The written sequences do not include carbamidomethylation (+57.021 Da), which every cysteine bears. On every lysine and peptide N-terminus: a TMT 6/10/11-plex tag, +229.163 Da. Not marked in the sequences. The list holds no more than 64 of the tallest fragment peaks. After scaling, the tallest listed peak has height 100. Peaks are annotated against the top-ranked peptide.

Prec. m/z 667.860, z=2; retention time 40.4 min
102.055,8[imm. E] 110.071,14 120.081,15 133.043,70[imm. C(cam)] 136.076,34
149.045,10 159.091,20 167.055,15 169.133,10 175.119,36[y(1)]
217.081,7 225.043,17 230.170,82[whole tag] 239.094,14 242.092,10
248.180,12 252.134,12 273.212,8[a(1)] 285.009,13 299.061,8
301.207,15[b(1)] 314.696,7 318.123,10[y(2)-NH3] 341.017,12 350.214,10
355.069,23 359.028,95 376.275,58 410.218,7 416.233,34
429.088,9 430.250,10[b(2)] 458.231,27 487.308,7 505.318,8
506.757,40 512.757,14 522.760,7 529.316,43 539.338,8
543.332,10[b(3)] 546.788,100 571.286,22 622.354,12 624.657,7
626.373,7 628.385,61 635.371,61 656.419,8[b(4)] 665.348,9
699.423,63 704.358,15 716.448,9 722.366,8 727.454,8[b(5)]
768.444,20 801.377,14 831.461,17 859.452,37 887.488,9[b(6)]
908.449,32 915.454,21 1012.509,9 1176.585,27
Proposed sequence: AELLACLCR [probable, 90%]
Mods: only the fixed ones
Molecular formula: C53[13C]4H100N15[15N]O16S2
Explained intensity: 19%
Backbone bonds with an ion: 7 of 8
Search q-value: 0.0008
Protein match: STAS domain-containing protein (DQK91_11020, A0A6P1ZJ07)
Residues: 19-27
Organism: Oceanidesulfovibrio marinus
Measured neutral mass: 1333.705 Da
Stretches of unproven order: L7-C8

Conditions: Source organism: Oceanidesulfovibrio marinus. Conditions of this sample: run type: fraction series; strain: CS1; material: cells. Digestion of the proteins employed trypsin. Instrument: Q Exactive Plus, HCD.